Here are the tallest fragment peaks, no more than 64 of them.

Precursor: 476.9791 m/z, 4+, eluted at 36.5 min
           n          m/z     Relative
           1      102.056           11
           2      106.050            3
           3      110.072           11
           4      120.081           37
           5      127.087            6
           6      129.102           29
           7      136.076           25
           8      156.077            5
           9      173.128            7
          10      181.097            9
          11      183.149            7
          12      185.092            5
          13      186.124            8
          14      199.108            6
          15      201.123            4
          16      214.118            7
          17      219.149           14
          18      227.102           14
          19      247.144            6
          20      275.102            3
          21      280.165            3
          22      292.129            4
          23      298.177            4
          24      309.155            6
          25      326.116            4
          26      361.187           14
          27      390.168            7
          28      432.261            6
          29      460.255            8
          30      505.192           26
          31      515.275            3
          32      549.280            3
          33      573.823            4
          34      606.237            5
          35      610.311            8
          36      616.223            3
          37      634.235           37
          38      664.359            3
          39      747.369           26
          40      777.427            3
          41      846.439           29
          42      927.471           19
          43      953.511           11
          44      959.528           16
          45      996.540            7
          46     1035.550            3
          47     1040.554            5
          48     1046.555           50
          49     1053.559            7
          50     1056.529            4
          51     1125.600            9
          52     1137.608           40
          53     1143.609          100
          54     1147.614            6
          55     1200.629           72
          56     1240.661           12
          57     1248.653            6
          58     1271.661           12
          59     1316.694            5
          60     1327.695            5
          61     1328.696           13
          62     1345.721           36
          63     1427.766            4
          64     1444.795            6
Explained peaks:
326.116,y2
610.311,y4
747.369,y5
846.439,y6
959.528,y7
1046.555,y8
1143.609,y9
1200.629,y10
1271.661,y11
227.102,b2
390.168,b3
505.192,b4
634.235,b5
1125.600,y9-H2O
616.223,b5-H2O
199.108,a2
606.237,a5
173.128,int. SI-CO
185.092,int. PS
201.123,int. SI
280.165,int. PSI-H2O
298.177,int. PSI
102.056,imm E
110.072,imm H
120.081,imm F
136.076,imm Y
First choice: PEYDEAGPSIVHRKC[Carbamidomethyl]F
How sure: very high
Modifications: carbamidomethylation on C15; Mass error: -0.7 ppm; Share of listed intensity explained: 61%; Bond coverage: 12 of 15; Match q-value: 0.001; Order taken from the database: P1-E2, R13-K14, C15-F16
Probably mixed in: FVNVVPTFGKKKGPNANS, 4+, precursor 476.77. Ions: y1 106.050, b2 247.144, b3 361.187, b4 460.255, y11 1147.614, y13 1345.721, y14 1444.795

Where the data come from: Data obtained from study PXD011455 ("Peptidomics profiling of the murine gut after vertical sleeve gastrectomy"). The sample was obtained from Mus musculus. Recorded for this sample: extract: 80% acetonitrile supernatant, HLB solid phase extraction, reduced and alkylated peptides. The experiment did not involve protease digestion of the sample. Mass spectrometer: Q Exactive.